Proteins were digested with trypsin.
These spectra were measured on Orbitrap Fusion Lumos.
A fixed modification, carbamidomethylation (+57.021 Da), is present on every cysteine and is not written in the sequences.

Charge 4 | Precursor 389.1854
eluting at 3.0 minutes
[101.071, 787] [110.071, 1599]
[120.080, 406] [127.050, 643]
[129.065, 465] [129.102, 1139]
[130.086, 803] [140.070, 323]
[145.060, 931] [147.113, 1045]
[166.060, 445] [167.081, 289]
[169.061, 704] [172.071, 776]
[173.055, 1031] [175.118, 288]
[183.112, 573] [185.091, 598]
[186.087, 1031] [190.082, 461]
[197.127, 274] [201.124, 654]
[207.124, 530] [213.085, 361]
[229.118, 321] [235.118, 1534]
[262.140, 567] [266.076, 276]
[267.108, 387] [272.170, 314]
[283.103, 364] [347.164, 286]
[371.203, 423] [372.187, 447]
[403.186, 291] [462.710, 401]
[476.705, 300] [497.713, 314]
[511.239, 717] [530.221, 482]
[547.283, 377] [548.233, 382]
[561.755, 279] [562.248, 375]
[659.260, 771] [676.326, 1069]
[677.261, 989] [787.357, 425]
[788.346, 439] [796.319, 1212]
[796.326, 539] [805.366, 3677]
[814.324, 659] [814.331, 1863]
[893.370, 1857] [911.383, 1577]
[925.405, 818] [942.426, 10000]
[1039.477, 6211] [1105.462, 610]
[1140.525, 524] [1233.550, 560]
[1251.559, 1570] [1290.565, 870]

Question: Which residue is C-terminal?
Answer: Lysine (K)

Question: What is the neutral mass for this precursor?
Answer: In daltons, 1552.712, from (m/z − 1.00728) × 4.

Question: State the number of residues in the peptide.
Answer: Length: 13 residues.

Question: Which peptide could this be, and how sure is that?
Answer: LDGQTPHEEREDK
ID confidence: near certain

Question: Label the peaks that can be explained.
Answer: 101.071 [immonium Q] | 110.071 [immonium H] | 129.102 [y1-H2O] | 130.086 [y1-NH3] | 145.060 [internal-DG-CO] | 147.113 [y1] | 173.055 [internal-DG] | 186.087 [internal-GQ] | 201.124 [a2] | 207.124 [internal-PH-CO] | 229.118 [b2] | 235.118 [internal-PH] | 262.140 [y2] | 267.108 [internal-HE] | 347.164 [y8+++] | 403.186 [y6++] | 462.710 [y7-H2O++] | 511.239 [y8-H2O++] | 530.221 [internal-ERED] | 547.283 [y4] | 562.248 [y9-NH3++] | 676.326 [y5] | 787.357 [y6-H2O] | 788.346 [y6-NH3] | 805.366 [y6] | 925.405 [y7-NH3] | 942.426 [y7] | 1039.477 [y8] | 1140.525 [y9] | 1251.559 [y10-NH3]